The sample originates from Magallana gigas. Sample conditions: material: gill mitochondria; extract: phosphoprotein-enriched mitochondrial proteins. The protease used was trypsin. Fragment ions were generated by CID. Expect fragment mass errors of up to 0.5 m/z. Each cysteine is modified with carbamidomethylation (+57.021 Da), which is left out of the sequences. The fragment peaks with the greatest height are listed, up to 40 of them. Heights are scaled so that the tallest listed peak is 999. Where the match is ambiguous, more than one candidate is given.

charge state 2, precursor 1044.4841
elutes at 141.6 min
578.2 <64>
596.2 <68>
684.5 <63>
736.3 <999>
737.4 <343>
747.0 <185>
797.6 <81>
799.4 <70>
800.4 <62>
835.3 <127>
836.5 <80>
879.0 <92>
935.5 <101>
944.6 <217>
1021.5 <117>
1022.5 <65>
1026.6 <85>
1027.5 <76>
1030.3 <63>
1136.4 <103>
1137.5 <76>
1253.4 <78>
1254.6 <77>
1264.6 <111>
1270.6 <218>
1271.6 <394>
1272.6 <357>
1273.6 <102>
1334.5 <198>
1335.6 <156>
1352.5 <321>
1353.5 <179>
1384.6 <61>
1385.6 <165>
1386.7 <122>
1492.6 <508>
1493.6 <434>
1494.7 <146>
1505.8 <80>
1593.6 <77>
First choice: TVMYTPMGADWVPFGYPR (99%)
Modified residues: none; Molecular formula: C98H138N22O25S2; Precursor mass error: -5.2 ppm; Cleavages seen: 9 of 17; Stretches of unproven order: T1-V2, P6-M7, G8-A9, P13-R18
Peak assignments:
b_5-H2O: 578.2
b_5: 596.2
y_6: 736.3
y_6+i: 737.4
y_13^2: 747.0
y_14^2: 797.6
y_7: 835.3
y_15^2: 879.0
y_16-H2O^2: 935.5
y_16^2: 944.6
y_8: 1021.5
y_8+i: 1022.5
y_9: 1136.4
y_9+i: 1137.5
b_11: 1253.4
b_11+i: 1254.6
y_11: 1264.6
b_12-H2O: 1334.5
b_12-H2O+i: 1335.6
b_12: 1352.5
b_12+i: 1353.5
y_13: 1492.6
y_13+i: 1493.6
y_14: 1593.6